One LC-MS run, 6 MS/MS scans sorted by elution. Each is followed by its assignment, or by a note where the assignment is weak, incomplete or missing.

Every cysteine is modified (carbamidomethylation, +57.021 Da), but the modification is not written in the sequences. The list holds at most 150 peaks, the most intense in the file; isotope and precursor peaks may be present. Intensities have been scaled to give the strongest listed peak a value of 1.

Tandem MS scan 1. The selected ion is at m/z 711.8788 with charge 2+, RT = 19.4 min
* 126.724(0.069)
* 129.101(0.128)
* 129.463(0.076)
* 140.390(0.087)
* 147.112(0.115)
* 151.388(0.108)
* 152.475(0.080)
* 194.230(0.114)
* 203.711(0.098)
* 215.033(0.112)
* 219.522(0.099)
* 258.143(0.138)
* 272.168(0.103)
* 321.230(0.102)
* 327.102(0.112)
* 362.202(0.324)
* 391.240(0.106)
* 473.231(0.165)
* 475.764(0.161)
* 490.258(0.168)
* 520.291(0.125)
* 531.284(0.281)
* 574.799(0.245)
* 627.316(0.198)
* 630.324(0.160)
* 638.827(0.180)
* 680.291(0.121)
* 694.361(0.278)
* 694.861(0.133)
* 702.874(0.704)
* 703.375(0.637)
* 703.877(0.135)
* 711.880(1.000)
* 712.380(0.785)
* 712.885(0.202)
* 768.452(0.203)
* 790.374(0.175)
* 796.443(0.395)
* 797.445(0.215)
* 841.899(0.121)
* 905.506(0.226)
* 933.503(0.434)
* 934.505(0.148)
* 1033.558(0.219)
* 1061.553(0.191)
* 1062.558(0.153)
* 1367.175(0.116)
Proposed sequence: (ac)-RHAILYHQSQK
ID confidence: 85%
Peak identities: 129.10 y1-H2O, 147.11 y1, 258.14 y2-NH3, 362.20 y3, 473.23 y4-NH3, 490.26 y4, 520.29 b4, 531.28 b8++, 574.80 b9++, 627.32 y5, 638.83 b10++, 702.87 precursor-H2O++, 703.38 precursor-H2O++ iso1, 703.88 precursor-H2O++ iso2, 711.88 precursor++, 712.38 precursor++ iso1, 712.89 precursor++ iso2, 768.45 a6, 790.37 y6, 796.44 b6, 797.45 b6 iso1, 905.51 a7, 933.50 b7, 934.51 b7 iso1, 1033.56 a8, 1061.55 b8, 1062.56 b8 iso1

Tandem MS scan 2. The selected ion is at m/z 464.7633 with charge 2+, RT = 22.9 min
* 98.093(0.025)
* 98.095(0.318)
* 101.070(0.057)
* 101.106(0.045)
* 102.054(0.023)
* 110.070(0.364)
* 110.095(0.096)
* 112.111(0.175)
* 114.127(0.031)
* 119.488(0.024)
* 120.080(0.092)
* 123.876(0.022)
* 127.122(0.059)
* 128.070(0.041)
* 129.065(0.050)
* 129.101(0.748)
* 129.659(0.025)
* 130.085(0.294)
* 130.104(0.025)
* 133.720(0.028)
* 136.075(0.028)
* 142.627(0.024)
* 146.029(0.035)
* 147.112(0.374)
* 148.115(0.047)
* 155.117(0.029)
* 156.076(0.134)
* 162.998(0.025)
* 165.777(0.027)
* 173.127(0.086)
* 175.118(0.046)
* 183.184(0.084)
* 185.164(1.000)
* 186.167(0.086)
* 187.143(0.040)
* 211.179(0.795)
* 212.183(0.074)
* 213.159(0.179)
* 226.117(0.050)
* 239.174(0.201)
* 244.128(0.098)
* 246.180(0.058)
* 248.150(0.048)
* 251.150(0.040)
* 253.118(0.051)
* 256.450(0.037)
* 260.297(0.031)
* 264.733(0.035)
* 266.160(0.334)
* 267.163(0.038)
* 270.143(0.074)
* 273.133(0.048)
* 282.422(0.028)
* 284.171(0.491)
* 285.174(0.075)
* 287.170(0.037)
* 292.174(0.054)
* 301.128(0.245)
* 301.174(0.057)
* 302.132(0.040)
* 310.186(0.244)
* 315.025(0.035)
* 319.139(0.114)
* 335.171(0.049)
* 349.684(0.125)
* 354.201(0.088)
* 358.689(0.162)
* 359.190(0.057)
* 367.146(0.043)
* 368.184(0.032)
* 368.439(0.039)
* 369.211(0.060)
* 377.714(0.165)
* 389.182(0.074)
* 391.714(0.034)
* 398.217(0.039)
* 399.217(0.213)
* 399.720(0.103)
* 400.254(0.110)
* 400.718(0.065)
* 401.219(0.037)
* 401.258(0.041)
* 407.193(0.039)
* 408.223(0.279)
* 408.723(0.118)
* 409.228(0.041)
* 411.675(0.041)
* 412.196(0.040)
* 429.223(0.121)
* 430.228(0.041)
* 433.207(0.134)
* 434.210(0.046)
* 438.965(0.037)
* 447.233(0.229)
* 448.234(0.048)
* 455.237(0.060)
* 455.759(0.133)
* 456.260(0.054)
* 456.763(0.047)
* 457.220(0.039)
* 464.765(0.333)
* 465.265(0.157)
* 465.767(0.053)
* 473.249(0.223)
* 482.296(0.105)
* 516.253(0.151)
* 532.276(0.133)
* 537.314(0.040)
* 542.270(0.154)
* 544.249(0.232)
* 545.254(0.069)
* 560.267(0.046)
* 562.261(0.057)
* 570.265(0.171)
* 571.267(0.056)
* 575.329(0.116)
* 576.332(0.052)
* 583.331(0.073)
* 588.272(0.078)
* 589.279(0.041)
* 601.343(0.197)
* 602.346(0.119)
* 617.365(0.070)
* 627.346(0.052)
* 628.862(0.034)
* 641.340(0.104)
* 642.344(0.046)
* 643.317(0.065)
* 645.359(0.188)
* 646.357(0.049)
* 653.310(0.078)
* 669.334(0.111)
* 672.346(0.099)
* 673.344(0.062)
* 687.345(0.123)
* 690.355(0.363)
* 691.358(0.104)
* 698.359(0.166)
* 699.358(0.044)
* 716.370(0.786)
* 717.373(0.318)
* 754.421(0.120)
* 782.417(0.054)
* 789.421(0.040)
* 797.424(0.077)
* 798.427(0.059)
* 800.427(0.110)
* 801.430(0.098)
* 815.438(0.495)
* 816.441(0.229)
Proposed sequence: no reliable match

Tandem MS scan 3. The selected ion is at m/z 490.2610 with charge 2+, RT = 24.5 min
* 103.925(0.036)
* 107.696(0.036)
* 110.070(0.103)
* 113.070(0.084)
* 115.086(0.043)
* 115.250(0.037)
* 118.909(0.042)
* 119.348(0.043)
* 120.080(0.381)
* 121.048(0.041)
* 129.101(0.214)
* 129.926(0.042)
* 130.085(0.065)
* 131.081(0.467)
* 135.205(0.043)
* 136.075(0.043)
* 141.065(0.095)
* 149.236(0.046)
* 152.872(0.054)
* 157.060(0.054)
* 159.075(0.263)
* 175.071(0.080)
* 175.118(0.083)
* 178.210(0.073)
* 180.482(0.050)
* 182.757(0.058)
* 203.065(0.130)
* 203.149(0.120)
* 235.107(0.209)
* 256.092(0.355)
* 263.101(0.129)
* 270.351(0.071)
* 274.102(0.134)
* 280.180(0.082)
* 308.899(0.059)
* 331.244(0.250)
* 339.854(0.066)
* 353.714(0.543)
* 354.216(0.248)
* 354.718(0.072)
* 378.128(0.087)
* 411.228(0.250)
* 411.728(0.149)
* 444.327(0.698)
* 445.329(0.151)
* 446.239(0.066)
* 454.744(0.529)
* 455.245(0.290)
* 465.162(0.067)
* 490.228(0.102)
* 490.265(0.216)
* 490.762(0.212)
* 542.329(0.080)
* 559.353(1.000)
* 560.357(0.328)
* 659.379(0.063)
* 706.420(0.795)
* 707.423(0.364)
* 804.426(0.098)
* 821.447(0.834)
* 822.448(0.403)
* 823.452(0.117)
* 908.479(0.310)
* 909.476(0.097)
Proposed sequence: ASDFDIKR(me2)
ID confidence: 55%
Competing matches: ASDFDIK(me2)R (confidence 35%)
Too few site-determining ions to place the modification firmly.
Peak identities, assuming the first: 120.08 imm. F, 131.08 a2, 141.07 b2-H2O, 159.08 b2, 175.07 internal SD-CO, 203.07 internal SD, 203.15 y1, 235.11 internal DF-CO, 256.09 b3-H2O, 263.10 internal DF, 274.10 b3, 280.18 y4++, 331.24 y2, 353.71 y5++, 354.22 y5++ iso1, 354.72 y5++ iso2, 378.13 internal DFD, 411.23 y6++, 411.73 y6++ iso1, 444.33 y3, 445.33 y3 iso1, 454.74 y7++, 455.25 y7++ iso1, 465.16 internal SDFD, 490.27 precursor++, 490.76 precursor++ iso1, 542.33 y4-NH3, 559.35 y4, 560.36 y4 iso1, 706.42 y5, 707.42 y5 iso1, 804.43 y6-NH3, 821.45 y6, 822.45 y6 iso1, 823.45 y6 iso2, 908.48 y7, 909.48 y7 iso1

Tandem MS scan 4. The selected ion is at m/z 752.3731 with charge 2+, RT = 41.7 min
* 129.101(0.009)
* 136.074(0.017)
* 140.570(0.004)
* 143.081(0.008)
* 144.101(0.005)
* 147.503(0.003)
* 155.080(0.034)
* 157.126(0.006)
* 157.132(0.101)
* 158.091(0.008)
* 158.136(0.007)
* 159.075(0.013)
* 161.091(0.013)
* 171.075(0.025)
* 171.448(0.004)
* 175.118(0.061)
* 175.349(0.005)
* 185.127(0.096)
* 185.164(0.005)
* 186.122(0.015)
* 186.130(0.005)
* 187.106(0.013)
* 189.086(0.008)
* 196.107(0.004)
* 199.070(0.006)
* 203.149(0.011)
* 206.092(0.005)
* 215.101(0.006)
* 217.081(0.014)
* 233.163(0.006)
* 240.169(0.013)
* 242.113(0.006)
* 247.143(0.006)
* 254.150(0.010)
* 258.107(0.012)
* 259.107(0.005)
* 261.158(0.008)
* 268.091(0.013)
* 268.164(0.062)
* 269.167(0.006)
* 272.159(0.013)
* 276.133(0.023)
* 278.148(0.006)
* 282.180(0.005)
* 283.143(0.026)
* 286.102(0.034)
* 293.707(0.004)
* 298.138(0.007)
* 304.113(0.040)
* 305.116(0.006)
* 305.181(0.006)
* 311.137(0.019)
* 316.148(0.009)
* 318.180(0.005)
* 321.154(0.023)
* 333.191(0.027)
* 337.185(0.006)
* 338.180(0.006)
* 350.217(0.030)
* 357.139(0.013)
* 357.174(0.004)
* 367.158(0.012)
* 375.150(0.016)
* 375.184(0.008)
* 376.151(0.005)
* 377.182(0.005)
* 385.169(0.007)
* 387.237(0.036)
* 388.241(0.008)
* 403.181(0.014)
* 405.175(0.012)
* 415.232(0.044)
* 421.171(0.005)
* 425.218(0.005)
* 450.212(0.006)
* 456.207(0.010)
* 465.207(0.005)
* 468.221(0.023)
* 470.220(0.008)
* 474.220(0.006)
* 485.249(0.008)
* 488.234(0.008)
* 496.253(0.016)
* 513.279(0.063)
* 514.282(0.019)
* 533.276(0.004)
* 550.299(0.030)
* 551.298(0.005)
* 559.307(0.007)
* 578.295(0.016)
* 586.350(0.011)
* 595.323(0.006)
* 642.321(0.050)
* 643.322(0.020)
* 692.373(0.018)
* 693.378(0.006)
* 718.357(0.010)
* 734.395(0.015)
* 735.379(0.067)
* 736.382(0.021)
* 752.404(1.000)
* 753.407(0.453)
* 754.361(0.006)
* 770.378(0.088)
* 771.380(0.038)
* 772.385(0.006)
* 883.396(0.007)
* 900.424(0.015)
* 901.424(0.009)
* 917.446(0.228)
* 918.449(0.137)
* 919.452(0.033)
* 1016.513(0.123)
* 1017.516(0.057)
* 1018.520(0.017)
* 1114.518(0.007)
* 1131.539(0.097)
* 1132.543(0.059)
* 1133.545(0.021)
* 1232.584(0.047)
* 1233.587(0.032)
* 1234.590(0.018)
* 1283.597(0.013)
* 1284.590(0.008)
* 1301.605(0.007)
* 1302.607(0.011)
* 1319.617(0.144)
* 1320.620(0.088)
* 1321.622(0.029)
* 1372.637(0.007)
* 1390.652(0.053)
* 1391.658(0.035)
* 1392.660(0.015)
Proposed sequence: IASTDVFQEYFR(me2)
ID confidence: 65%
Peak identities: 136.07 imm. Y, 157.13 a2, 158.14 a2 iso1, 159.08 internal AS, 161.09 internal ST-CO, 171.08 internal ST-H2O, 185.13 b2, 186.12 y1-NH3, 186.13 b2 iso1, 187.11 internal DV-CO, 189.09 internal ST, 199.07 internal TD-H2O, 203.15 y1, 215.10 internal DV, 217.08 internal TD, 247.14 internal VF, 254.15 b3-H2O, 258.11 internal QE, 259.11 internal QE iso1, 272.16 b3, 276.13 internal FQ, 283.14 internal YF-CO, 286.10 internal STD-H2O, 298.14 internal TDV-H2O, 304.11 internal STD, 305.12 internal STD iso1, 311.14 internal YF, 316.15 internal TDV, 333.19 y2-NH3, 350.22 y2, 375.15 internal ASTD, 376.15 internal ASTD iso1, 403.18 internal STDV, 405.18 internal FQE, 421.17 internal QEY, 470.22 b5-H2O, 488.23 b5, 496.25 y3-NH3, 513.28 y3, 514.28 y3 iso1, 642.32 y4, 643.32 y4 iso1, 770.38 y5, 771.38 y5 iso1, 772.39 y5 iso2, 900.42 y6-NH3, 901.42 y6-NH3 iso1, 917.45 y6, 918.45 y6 iso1, 919.45 y6 iso2, 1016.51 y7, 1017.52 y7 iso1, 1018.52 y7 iso2, 1114.52 y8-NH3, 1131.54 y8, 1132.54 y8 iso1, 1133.55 y8 iso2, 1232.58 y9, 1233.59 y9 iso1, 1234.59 y9 iso2, 1283.60 b11-H2O, 1284.59 b11-H2O iso1, 1301.61 b11, 1302.61 b11 iso1, 1319.62 y10, 1320.62 y10 iso1, 1321.62 y10 iso2, 1372.64 y11-H2O, 1390.65 y11, 1391.66 y11 iso1, 1392.66 y11 iso2

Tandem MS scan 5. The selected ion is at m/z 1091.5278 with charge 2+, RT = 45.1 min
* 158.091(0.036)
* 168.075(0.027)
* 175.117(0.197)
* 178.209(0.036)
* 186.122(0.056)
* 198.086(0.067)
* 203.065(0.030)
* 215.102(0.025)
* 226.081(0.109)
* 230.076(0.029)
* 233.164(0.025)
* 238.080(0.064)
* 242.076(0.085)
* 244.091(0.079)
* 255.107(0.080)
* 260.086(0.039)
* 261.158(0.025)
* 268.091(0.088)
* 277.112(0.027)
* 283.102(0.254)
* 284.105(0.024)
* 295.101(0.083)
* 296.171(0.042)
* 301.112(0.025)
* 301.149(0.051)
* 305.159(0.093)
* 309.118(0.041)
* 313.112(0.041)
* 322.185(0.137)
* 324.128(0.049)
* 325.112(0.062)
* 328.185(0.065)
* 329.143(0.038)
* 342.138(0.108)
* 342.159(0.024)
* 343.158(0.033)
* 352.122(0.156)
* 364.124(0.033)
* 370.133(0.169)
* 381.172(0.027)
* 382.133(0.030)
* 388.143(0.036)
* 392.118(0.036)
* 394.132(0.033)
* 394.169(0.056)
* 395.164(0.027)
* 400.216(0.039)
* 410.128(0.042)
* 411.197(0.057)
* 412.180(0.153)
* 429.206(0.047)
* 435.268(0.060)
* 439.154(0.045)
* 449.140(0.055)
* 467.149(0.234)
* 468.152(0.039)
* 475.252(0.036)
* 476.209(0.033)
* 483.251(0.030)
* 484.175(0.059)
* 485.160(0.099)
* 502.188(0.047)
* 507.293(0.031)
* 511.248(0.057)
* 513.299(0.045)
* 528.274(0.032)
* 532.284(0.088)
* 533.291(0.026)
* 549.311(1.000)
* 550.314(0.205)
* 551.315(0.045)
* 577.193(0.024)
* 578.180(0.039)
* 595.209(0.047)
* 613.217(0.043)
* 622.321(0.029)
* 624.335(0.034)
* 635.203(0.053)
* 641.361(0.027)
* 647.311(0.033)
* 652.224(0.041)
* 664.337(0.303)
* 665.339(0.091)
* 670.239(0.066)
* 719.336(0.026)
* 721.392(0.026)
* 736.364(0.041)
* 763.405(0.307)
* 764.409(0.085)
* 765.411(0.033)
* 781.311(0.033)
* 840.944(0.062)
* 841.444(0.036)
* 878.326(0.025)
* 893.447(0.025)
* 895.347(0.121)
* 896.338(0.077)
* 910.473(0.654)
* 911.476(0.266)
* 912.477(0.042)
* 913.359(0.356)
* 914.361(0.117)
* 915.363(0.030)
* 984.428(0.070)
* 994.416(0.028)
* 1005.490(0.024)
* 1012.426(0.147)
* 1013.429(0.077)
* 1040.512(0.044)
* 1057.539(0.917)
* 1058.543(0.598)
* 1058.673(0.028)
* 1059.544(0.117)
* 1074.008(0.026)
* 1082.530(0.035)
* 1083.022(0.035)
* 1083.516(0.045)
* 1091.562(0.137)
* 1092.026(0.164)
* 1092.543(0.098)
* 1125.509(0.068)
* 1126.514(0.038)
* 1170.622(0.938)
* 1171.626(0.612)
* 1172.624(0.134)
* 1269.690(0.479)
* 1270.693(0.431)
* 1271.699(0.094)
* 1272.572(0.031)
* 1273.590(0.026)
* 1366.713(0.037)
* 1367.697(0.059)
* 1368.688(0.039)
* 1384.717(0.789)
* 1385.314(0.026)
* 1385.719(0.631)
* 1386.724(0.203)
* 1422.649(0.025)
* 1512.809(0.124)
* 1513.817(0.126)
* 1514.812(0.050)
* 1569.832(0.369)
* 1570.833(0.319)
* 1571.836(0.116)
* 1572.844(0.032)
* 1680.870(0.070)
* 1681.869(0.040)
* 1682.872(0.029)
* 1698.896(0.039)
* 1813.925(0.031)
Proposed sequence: unknown

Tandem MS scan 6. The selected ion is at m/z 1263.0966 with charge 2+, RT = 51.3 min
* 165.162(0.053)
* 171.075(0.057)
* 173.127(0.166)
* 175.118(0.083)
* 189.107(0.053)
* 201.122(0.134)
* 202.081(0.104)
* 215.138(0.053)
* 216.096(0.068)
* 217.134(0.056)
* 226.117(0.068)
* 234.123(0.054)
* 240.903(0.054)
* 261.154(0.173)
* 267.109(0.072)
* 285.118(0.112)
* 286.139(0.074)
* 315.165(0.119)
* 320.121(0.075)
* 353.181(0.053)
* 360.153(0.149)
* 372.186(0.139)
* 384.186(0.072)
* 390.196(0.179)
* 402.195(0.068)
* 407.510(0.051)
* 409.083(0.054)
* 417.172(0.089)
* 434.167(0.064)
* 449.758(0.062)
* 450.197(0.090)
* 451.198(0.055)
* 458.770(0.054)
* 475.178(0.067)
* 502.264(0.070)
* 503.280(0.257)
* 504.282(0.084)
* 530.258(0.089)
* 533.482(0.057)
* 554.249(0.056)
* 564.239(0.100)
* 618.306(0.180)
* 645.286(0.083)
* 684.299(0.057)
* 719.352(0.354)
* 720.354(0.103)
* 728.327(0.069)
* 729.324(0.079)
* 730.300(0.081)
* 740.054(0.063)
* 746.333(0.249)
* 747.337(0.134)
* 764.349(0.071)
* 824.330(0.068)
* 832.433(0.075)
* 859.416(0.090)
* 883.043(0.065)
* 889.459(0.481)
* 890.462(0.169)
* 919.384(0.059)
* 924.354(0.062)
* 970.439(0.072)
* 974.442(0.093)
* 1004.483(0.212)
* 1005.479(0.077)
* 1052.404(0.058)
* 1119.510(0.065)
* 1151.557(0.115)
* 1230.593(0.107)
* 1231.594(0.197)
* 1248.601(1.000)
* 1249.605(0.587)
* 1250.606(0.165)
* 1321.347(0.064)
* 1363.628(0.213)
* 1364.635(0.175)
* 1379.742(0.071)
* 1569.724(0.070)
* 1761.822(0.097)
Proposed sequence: SLNSTNFGDLLDPFDGLTDLENK
ID confidence: 99%
Peak identities: 173.13 a2, 201.12 b2, 202.08 internal NS, 215.14 internal LT, 216.10 internal TN, 261.15 y2, 286.14 internal GDL, 315.17 b3, 320.12 internal FGD, 360.15 internal DPF, 372.19 y3-H2O, 384.19 b4-H2O, 390.20 y3, 402.20 b4, 417.17 internal NSTN, 434.17 internal NFGD, 450.20 internal STNF, 451.20 internal STNF iso1, 475.18 internal DPFD, 503.28 y4, 504.28 y4 iso1, 530.26 internal PFDGL, 618.31 y5, 719.35 y6, 720.35 y6 iso1, 764.35 b7, 832.43 y7, 889.46 y8, 890.46 y8 iso1, 1004.48 y9, 1005.48 y9 iso1, 1151.56 y10, 1230.59 y11-H2O, 1248.60 y11, 1249.61 y11 iso1, 1250.61 y11 iso2, 1363.63 y12, 1364.64 y12 iso1

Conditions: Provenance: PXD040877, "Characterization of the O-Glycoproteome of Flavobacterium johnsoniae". Organism of origin: Flavobacterium johnsoniae UW101. Conditions of this sample: strain: UW101; material: soluble fraction; extract: SDS-PAGE gel bands, trypsin digest. Protease used: trypsin. These spectra were measured on Orbitrap Fusion Lumos.